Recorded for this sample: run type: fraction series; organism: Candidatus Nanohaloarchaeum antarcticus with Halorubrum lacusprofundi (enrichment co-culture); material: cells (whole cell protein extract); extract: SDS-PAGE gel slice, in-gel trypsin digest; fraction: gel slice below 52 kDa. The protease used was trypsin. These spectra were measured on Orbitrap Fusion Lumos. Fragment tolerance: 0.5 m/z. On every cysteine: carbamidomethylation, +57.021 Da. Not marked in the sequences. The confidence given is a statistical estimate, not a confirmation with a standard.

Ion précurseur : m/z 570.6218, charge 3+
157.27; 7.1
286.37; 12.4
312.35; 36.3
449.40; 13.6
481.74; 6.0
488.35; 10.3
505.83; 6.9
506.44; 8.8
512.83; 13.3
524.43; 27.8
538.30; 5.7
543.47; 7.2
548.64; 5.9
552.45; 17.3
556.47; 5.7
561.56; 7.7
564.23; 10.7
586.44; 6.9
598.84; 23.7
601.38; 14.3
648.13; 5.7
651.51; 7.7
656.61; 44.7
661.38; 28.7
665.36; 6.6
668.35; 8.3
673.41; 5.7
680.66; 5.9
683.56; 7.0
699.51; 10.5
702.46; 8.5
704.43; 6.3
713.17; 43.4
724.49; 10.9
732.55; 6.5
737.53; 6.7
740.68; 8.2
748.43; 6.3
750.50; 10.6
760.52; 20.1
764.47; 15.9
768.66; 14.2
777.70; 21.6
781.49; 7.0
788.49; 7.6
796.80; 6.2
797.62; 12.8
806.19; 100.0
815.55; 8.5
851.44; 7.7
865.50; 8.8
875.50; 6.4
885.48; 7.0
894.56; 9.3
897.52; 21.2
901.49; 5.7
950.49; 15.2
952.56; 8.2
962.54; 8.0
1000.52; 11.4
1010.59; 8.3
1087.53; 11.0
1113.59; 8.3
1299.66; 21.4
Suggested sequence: VGEIDWLHVHPDHR
Conf.: very strong
Elemental formula: C77H112N24O21 | Precursor error: +0.1 ppm | Share of listed intensity explained: 53% | Cleavages seen: 11 of 13 | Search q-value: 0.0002 | Measured neutral mass: 1708.844 Da | Order not fixed by the main ion series: P11-D12, H13-R14
Annotated peaks: b3 at 286.37 | y2 at 312.35 | y7²⁺ at 449.40 | y8²⁺ at 505.83 | b13³⁺ or y12-H2O³⁺ at 512.83 | y4 at 524.43 | y9²⁺ at 598.84 | y10²⁺ at 656.61 | y5 at 661.38 | y11²⁺ at 713.17 | y6 at 760.52 | b13²⁺ or y12-H2O²⁺ at 768.66 | y12²⁺ at 777.70 | y13²⁺ at 806.19 | y7 at 897.52 | b8 at 950.49 | y8 at 1010.59